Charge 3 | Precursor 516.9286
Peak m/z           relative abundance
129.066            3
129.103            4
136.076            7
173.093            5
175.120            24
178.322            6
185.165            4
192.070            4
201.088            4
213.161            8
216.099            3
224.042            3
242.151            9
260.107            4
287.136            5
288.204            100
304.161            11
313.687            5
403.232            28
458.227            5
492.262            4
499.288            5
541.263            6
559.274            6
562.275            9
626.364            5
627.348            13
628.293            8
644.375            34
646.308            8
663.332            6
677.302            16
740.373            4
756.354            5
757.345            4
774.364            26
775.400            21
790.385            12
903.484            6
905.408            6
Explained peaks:
y1: 175.12
y2: 304.16
y3: 403.23
y5: 644.38
y7: 903.48
b4: 458.23
b5: 559.27
b6: 646.31
b7: 774.36
b8: 905.41
y2-NH3: 287.14
y4-NH3: 499.29
y5-H2O: 626.36
y5-NH3: 627.35
y5-H2O++: 313.69
b5-H2O: 541.26
b6-H2O: 628.29
b7-H2O: 756.35
b7-NH3: 757.35
internal AE-CO: 173.09
internal LV-CO: 185.17
internal AE: 201.09
internal LV: 213.16
internal SQ: 216.10
internal QL: 242.15
internal QM: 260.11
Match: KAEETSQMQLVER
Confidence in the match: high
Other candidates: none
Molecular formula: C63H109N19O24S
Calculated monoisotopic mass: 1547.7614 Da
Share of listed intensity explained: 55%
Order not shown by the fragments: K1-E4, Q9-L10

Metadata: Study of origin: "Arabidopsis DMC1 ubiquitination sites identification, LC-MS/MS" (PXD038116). Sample conditions: organism: Arabidopsis thaliana; material: recombinant DMC1 protein purified from Escherichia coli; treatment: in vitro ubiquitination assay. The digest was prepared with trypsin. These spectra were measured on Orbitrap Fusion Lumos.